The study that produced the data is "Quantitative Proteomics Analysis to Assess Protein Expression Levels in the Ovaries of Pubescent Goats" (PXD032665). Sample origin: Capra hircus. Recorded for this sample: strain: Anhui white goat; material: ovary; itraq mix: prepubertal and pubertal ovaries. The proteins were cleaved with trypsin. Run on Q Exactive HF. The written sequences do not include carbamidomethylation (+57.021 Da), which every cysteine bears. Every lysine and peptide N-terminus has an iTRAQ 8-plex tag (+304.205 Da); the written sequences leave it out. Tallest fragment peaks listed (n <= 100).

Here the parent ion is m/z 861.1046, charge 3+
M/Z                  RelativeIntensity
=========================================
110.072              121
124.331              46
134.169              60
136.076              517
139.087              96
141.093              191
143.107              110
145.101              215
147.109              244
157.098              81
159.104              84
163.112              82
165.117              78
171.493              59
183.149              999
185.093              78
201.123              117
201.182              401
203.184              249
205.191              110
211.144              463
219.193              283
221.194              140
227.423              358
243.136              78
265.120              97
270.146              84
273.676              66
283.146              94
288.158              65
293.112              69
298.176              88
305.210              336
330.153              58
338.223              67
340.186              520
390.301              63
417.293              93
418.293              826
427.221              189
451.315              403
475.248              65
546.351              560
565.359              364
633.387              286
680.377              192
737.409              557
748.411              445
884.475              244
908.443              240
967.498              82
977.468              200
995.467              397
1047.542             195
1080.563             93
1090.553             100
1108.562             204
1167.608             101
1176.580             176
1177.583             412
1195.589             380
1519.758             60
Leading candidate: IQSN[Deamidated]CSLSPIEYFGDNK [99%]
Modifications: deamidation on N4; Formula: C99[13C]14H177N27[15N]2O37S; Calculated mass: 2580.2991 Da; Error: -2.8 ppm; Matched intensity: 72%; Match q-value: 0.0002
Explained peaks: {"imm(Y)": 136.076, "internal-SP-CO": 157.098, "internal-PI-CO": 183.149, "internal-SP": 185.093, "internal-SL": 201.123, "internal-PI": 211.144, "internal-EY-CO": 265.120, "internal-EY": 293.112, "internal-LSP": 298.176, "intact tag": 305.210, "internal-PIE": 340.186, "a1": 390.301, "b1": 418.293, "internal-SPIE": 427.221, "y1": 451.315, "b2": 546.351, "y2": 565.359, "b3": 633.387, "y3": 680.377, "y4": 737.409, "b4": 748.411, "y5": 884.475, "b5": 908.443, "b6-H2O": 977.468, "b6": 995.467, "y6": 1047.542, "a7": 1080.563, "b7-H2O": 1090.553, "b7": 1108.562, "y7": 1176.580, "b8-H2O": 1177.583, "b8": 1195.589}